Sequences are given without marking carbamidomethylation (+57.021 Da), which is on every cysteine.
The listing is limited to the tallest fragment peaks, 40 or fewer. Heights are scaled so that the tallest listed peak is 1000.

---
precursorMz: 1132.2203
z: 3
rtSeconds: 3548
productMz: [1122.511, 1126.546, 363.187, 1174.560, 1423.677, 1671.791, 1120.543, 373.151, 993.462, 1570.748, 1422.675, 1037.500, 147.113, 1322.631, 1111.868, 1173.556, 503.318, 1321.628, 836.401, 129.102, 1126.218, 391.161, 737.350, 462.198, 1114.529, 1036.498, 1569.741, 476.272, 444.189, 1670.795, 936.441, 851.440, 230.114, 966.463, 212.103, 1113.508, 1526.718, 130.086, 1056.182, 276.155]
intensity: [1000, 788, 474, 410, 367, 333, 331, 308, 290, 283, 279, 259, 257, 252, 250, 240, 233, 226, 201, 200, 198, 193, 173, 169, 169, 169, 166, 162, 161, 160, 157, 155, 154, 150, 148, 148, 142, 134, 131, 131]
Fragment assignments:
y1 147.113
y5 503.318
y13²⁺ 737.350
y17²⁺ 936.441
y29²⁺ 1526.718
b2 230.114
y1-H2O 129.102
y1-NH3 130.086
b2-H2O 212.103
parent-H2O³⁺ 1126.218
parent-NH3³⁺ 1126.546
Peptide call: QTIGNSCGTIGLIHAVANNQDKLGFEDGSVLK plus a calcium ion in place of two protons (+37.947 Da), site not determined (40%)

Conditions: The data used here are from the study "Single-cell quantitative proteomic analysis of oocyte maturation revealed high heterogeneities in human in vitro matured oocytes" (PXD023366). Organism: Homo sapiens. Sample conditions: material: oocyte (single cell); time: metaphase II; treatment: in vivo maturation. Cleavage enzyme: trypsin. Instrument = Q Exactive HF; fragmentation = HCD.